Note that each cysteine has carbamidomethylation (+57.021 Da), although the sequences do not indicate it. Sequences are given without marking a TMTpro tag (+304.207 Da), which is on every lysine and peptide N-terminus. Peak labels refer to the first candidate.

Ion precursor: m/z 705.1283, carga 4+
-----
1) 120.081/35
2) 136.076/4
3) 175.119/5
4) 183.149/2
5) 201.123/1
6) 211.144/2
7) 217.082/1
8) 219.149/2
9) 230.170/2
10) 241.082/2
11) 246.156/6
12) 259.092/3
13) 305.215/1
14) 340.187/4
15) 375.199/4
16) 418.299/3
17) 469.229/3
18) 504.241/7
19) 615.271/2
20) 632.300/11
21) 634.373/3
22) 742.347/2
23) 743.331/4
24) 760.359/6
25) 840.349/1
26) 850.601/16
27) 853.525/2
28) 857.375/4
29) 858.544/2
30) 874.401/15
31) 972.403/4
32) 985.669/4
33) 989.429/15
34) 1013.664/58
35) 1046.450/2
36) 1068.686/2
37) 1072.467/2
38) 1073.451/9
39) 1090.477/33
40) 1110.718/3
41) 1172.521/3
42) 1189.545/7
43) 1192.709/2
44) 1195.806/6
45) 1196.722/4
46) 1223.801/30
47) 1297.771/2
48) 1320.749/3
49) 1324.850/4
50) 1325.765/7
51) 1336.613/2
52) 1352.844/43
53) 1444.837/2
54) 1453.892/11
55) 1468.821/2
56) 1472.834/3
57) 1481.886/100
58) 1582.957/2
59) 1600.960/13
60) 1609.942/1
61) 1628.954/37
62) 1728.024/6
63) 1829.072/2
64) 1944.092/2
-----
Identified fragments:
y1	175.119
y2	246.156
y3	375.199
y4	504.241
y5	632.300
y6	760.359
y7	874.401
y8	989.429
y9	1090.477
y10	1189.545
y11	1336.613
b1	418.299
b2	850.601
b3	1013.664
b4	1110.718
b5	1223.801
b6	1352.844
b7	1481.886
b8	1628.954
b9	1728.024
b10	1829.072
b11	1944.092
y5-NH3	615.271
y6-H2O	742.347
y6-NH3	743.331
y7-NH3	857.375
y8-NH3	972.403
y9-H2O	1072.467
y9-NH3	1073.451
y10-NH3	1172.521
a3	985.669
a5	1195.806
a6	1324.850
a7	1453.892
a8	1600.960
int PL-CO	183.149
int VT	201.123
int PL	211.144
int TD	217.082
int EE-H2O	241.082
int EE	259.092
int PLE	340.187
int PLEE	469.229
imm. F	120.081
imm. Y	136.076
intact tag	305.215
Peptide call: LKYPLEEFVTDNQQEEAR 99%
Error: -0.0 ppm
Matched intensity: 92%
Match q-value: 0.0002
Taxon: Rattus norvegicus
Residues the ladder does not order: none

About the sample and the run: The sample is from Rattus norvegicus. Sample details: material: hippocampus; time: young adult (8 weeks old at start); tmt mix: ethanol gavage and water gavage rats; fraction: 3. The digesting enzyme was trypsin. The data come from Q Exactive HF.